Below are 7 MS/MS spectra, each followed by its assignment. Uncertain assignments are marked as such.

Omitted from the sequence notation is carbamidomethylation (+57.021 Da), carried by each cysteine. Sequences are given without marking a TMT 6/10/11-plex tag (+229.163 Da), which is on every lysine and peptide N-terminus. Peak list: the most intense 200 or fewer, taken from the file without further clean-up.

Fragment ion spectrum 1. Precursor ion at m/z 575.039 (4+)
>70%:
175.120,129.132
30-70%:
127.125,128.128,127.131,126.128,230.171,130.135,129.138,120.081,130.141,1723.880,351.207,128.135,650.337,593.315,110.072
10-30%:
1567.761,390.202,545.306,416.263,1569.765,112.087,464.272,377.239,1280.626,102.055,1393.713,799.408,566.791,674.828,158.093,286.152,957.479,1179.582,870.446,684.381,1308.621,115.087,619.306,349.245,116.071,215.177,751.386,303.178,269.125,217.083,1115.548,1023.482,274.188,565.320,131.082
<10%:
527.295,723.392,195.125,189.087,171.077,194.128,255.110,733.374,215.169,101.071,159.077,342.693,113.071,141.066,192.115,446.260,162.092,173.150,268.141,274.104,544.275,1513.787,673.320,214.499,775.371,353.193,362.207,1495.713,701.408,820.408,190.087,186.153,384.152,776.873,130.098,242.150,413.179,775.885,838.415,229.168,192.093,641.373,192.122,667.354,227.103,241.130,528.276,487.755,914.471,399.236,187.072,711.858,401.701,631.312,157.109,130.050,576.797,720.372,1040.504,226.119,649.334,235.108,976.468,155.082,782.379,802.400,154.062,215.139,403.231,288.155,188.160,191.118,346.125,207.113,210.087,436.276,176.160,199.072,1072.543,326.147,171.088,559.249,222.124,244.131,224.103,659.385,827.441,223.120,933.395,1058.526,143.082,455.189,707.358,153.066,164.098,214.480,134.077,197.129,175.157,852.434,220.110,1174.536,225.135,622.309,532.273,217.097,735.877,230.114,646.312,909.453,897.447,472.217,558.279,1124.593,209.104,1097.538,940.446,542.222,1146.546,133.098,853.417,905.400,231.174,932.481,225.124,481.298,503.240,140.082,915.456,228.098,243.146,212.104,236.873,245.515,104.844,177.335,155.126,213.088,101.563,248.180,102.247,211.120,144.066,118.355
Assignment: CPGETLAARPGMAHSEEVR (confidence 0.85); else something unlisted (confidence 0.15)
Share of listed intensity explained: 44% | Observed mass: 2296.127 Da
Explained peaks: {"102.055": "immonium E", "110.072": "immonium H", "112.087": "immonium R-NH3", "126.128": "tag reporter", "127.125": "tag reporter", "127.131": "tag reporter", "128.128": "tag reporter", "128.135": "tag reporter", "129.132": "tag reporter", "129.138": "tag reporter", "130.135": "tag reporter", "130.141": "tag reporter", "157.109": "y(1)-H2O", "158.093": "y(1)-NH3", "175.120": "y(1)", "230.171": "tag ion", "231.174": "tag ion isotope", "274.188": "y(2)", "362.207": "a(1)", "390.202": "b(1)", "403.231": "y(3)", "532.273": "y(4)", "544.275": "b(3)", "593.315": "b(9)++", "619.306": "y(5)", "673.320": "b(4)", "735.877": "b(12)++"}

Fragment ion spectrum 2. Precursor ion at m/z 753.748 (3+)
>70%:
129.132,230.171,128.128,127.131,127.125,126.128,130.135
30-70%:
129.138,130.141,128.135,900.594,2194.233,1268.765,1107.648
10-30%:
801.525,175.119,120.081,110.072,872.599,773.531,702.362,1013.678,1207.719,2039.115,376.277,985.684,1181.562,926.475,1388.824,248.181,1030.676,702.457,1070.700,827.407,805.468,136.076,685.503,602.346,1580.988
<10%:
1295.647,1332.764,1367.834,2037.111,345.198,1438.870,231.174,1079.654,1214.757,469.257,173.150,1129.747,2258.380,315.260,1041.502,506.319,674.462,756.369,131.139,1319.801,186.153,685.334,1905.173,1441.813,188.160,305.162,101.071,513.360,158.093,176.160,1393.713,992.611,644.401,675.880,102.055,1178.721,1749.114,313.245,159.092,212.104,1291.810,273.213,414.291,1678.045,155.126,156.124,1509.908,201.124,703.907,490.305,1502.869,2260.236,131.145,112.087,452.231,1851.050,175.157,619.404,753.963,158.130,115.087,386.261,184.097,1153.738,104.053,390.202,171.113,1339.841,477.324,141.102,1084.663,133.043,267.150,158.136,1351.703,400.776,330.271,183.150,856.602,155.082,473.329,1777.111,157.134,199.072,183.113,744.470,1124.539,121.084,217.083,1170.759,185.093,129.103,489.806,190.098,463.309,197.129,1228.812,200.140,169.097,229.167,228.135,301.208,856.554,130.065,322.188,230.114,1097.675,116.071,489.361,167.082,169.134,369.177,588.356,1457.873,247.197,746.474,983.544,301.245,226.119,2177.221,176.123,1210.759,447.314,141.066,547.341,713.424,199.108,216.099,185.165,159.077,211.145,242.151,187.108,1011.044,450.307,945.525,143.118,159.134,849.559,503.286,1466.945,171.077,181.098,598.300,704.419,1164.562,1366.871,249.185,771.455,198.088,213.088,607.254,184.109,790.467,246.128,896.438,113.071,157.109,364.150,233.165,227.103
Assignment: not identified
Observed mass: 2258.222 Da

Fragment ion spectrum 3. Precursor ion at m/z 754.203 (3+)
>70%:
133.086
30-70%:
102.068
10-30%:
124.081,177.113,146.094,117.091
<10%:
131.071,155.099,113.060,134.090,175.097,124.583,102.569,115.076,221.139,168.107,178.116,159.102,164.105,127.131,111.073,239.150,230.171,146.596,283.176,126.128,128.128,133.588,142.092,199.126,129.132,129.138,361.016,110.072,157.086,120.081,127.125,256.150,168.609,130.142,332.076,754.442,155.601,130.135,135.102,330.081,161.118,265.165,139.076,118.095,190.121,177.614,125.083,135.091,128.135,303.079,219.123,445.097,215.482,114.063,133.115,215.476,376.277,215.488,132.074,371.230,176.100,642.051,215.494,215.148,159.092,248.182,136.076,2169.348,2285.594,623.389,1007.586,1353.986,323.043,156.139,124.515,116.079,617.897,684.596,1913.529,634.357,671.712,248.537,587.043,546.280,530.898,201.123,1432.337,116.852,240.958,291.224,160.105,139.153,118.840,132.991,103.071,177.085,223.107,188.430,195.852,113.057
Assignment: no confident match
Observed mass: 2259.587 Da

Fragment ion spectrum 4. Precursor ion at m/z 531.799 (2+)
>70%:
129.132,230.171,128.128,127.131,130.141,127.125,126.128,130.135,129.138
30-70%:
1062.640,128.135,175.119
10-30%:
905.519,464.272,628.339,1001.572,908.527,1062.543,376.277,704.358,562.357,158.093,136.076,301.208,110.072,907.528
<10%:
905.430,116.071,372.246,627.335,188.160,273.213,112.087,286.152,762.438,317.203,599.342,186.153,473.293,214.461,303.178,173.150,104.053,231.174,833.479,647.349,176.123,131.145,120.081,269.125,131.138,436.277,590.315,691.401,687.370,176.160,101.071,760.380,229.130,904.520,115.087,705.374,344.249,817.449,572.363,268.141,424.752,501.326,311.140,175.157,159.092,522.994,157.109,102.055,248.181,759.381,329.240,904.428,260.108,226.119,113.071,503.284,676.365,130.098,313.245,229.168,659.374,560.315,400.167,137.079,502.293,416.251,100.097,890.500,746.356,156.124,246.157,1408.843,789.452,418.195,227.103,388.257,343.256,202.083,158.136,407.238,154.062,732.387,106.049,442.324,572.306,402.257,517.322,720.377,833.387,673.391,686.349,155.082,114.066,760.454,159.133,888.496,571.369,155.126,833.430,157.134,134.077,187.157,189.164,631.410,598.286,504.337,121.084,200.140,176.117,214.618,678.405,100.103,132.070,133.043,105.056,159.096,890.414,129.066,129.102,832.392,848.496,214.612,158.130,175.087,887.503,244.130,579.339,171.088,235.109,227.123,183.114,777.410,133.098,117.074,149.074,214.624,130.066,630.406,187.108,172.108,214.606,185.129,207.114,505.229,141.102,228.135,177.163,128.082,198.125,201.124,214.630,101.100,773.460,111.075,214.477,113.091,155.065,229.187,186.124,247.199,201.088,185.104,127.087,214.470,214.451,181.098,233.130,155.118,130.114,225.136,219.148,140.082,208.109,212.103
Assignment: WSSNLAR (confidence 0.75); else something unlisted (confidence 0.25)
Observed mass: 1061.583 Da
Explained peaks: {"112.087": "immonium R-NH3", "113.091": "immonium R-NH3 isotope", "126.128": "tag reporter", "127.125": "tag reporter", "127.131": "tag reporter", "128.128": "tag reporter", "128.135": "tag reporter", "129.132": "tag reporter", "129.138": "tag reporter", "130.135": "tag reporter", "130.141": "tag reporter", "131.138": "tag reporter", "131.145": "tag reporter", "157.109": "y(1)-H2O", "158.093": "y(1)-NH3", "159.092": "immonium W", "175.119": "y(1)", "176.123": "y(1) isotope", "229.130": "y(2)-NH3", "230.171": "tag ion", "231.174": "tag ion isotope", "246.157": "y(2)", "388.257": "a(1)", "416.251": "b(1)", "503.284": "b(2)", "560.315": "y(5)", "572.306": "b(3)-H2O", "590.315": "b(3)", "647.349": "y(6)", "676.365": "a(4)", "686.349": "b(4)-H2O", "704.358": "b(4)", "789.452": "a(5)", "817.449": "b(5)"}

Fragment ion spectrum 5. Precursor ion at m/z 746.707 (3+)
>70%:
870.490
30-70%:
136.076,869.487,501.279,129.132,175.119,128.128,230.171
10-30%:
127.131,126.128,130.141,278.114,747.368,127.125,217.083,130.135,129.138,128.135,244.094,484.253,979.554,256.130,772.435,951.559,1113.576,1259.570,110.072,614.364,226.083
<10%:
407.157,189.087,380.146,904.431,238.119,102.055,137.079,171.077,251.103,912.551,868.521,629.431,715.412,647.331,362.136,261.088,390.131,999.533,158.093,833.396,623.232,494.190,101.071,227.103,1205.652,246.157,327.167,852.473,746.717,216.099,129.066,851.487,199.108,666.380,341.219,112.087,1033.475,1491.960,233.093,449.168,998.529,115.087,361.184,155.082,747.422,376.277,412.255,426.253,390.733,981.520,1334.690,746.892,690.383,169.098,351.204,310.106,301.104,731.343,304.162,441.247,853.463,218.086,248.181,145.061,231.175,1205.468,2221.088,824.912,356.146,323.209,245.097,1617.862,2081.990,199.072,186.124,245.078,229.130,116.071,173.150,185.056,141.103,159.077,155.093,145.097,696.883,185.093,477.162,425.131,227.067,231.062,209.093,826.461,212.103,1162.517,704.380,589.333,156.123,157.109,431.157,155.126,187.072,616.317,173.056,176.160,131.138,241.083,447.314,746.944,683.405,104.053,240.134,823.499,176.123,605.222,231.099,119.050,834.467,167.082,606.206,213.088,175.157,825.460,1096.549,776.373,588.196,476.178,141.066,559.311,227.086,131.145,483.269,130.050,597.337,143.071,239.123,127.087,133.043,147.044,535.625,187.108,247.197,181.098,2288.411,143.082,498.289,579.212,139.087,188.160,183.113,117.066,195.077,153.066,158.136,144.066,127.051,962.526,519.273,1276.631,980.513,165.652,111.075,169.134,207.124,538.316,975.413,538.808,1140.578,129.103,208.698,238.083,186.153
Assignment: REPAPAQPEEAGEGAMAAAR (confidence 0.90)
Share of listed intensity explained: 35% | Observed mass: 2237.099 Da
Explained peaks: {"101.071": "immonium Q", "102.055": "immonium E", "104.053": "immonium M", "112.087": "immonium R-NH3", "126.128": "tag reporter", "127.125": "tag reporter", "127.131": "tag reporter", "128.128": "tag reporter", "128.135": "tag reporter", "129.132": "tag reporter", "129.138": "tag reporter", "130.135": "tag reporter", "130.141": "tag reporter", "131.138": "tag reporter", "131.145": "tag reporter", "157.109": "y(1)-H2O", "158.093": "y(1)-NH3", "175.119": "y(1)", "176.123": "y(1) isotope", "229.130": "y(2)-NH3", "230.171": "tag ion", "231.175": "tag ion isotope", "246.157": "y(2)", "390.733": "b(5)++", "426.253": "b(6)++", "498.289": "b(2)-NH3", "519.273": "y(5)", "538.808": "b(8)++", "647.331": "y(7)", "666.380": "b(4)-NH3", "683.405": "b(4)", "746.717": "precursor+++", "776.373": "y(8)", "823.499": "a(6)", "824.912": "b(14)++", "833.396": "y(9)", "834.467": "b(6)-NH3", "851.487": "b(6)", "904.431": "y(10)", "951.559": "a(7)", "962.526": "b(7)-NH3", "979.554": "b(7)", "1033.475": "y(11)", "1162.517": "y(12)", "1205.652": "b(9)", "1259.570": "y(13)", "1334.690": "b(10)"}

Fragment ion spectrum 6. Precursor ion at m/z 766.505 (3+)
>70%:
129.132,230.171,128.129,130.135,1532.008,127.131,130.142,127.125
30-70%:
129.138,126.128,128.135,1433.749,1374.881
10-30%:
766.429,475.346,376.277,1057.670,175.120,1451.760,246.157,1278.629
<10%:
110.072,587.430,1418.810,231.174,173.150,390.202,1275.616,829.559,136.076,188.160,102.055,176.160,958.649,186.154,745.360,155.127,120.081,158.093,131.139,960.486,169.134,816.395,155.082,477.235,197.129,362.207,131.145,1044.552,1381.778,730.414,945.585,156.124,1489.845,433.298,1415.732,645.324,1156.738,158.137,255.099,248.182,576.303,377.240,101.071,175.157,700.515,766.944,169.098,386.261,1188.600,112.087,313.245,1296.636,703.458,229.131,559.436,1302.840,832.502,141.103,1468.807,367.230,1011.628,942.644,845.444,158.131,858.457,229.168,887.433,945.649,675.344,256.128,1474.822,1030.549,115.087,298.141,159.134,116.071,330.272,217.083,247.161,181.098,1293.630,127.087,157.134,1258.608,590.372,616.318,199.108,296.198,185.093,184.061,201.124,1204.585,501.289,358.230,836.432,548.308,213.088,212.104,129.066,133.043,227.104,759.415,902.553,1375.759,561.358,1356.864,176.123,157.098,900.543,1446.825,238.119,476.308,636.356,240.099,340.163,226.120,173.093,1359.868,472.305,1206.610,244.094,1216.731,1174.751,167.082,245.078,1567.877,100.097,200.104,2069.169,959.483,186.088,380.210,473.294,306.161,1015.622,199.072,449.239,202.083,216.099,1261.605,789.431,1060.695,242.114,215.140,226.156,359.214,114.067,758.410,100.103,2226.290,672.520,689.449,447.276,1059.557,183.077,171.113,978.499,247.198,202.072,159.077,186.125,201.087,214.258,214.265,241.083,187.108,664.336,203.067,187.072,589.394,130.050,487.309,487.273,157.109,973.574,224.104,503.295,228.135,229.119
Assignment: not identified
Observed mass: 2296.493 Da

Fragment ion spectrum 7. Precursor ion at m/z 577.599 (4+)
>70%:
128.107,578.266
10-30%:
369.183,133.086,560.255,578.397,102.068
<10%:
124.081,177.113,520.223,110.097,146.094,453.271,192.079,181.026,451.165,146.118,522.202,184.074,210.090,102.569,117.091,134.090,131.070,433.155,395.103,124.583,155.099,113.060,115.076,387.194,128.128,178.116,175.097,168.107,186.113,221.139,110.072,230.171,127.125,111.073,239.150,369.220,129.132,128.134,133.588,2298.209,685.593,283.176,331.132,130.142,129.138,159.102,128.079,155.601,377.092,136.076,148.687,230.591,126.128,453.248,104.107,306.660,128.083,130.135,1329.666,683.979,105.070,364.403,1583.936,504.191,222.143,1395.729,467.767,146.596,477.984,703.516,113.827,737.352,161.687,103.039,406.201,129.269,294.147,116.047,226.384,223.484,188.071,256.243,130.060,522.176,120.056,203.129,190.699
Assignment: unidentified
Observed mass: 2306.367 Da

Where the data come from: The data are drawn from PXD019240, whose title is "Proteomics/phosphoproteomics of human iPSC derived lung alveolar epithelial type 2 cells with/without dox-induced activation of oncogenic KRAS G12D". The sample analysed here came from Homo sapiens. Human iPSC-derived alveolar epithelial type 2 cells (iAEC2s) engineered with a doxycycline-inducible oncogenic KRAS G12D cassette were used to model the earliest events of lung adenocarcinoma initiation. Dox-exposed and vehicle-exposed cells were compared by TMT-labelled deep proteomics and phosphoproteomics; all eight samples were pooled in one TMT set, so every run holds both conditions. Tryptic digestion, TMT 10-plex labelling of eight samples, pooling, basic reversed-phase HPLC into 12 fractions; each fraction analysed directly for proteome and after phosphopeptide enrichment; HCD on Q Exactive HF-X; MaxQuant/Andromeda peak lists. Cleavage enzyme: trypsin. Run on Q Exactive HF-X. Fragment peaks have been charge-reduced to 1+ wherever their charge could be determined.